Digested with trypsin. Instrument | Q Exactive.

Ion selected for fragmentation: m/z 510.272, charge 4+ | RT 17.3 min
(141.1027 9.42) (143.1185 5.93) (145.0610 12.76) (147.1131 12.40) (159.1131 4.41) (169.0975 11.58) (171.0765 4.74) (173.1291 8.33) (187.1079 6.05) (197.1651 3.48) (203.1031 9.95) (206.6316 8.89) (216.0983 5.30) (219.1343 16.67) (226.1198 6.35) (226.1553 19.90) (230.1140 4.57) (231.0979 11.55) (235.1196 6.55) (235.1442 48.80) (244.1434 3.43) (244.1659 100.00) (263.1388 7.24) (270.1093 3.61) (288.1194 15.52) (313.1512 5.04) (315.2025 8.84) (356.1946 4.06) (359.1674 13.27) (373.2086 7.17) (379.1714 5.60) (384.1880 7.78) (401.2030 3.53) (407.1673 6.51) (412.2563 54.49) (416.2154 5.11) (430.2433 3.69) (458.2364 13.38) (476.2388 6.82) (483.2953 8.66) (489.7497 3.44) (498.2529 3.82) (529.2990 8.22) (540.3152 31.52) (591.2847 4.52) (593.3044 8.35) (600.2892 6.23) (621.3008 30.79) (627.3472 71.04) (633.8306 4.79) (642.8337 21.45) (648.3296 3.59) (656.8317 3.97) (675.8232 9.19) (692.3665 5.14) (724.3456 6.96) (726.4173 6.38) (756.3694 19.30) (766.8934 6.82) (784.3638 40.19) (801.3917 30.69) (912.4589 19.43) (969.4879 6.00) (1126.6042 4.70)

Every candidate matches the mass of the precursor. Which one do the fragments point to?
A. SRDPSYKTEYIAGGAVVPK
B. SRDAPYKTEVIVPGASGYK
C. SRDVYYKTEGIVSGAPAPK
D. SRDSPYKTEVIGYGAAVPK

The answer is C.

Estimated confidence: confident, 99%
Fragment matches:
- y_1, 147.1131
- y_2, 244.1659
- y_3, 315.2025
- y_4, 412.2563
- y_4^2, 206.6316
- y_5, 483.2953
- y_6, 540.3152
- y_7, 627.3472
- y_8, 726.4173
- y_12, 1126.6042
- b_2, 244.1434
- b_3, 359.1674
- b_4, 458.2364
- b_5, 621.3008
- b_6, 784.3638
- b_7, 912.4589
- b_10^2, 600.2892
- b_11^2, 656.8317
- y_2-H2O, 226.1553
- b_8-H2O^2, 498.2529
- b_10-H2O^2, 591.2847
- a_4, 430.2433
- a_5, 593.3044
- a_6, 756.3694
- internal-AP-CO, 141.1027
- internal-SG, 145.0610
- internal-VS-CO, 159.1131
- internal-AP, 169.0975
- internal-VS, 187.1079
- internal-TE-CO, 203.1031
- internal-SGA, 216.0983
- internal-GAP, 226.1198
- internal-TE, 231.0979
- internal-VY-CO, 235.1442
- internal-VY, 263.1388
- internal-TEG-H2O, 270.1093
- internal-TEG, 288.1194
- internal-SGAP, 313.1512
- internal-TEGI, 401.2030
- internal-KTEG, 416.2154